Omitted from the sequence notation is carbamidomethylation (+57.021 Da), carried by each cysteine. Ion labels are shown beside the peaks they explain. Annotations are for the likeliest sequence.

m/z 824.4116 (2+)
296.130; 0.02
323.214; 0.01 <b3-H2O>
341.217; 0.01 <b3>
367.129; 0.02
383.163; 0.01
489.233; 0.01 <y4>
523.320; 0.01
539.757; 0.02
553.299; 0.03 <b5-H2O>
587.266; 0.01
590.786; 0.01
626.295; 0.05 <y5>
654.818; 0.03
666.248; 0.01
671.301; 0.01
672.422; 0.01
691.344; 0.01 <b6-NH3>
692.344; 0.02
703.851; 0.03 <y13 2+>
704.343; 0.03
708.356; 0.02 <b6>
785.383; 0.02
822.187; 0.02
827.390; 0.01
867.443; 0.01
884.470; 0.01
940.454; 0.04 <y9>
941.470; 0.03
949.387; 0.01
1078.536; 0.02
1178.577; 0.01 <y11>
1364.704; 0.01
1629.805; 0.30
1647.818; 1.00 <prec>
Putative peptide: QIVETHGGTVHAENR (prob. 90%)
Modified residues: none
Precursor mass error: -2.3 ppm
Explained intensity: 65%
Species: Caulobacter vibrioides

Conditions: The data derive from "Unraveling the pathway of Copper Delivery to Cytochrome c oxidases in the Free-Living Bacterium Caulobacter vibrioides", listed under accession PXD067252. The sample derives from Caulobacter vibrioides NA1000. Experimental condition: strain: NA1000; material: whole cells. The peptides result from digestion with trypsin. The measurements were made on timsTOF Pro.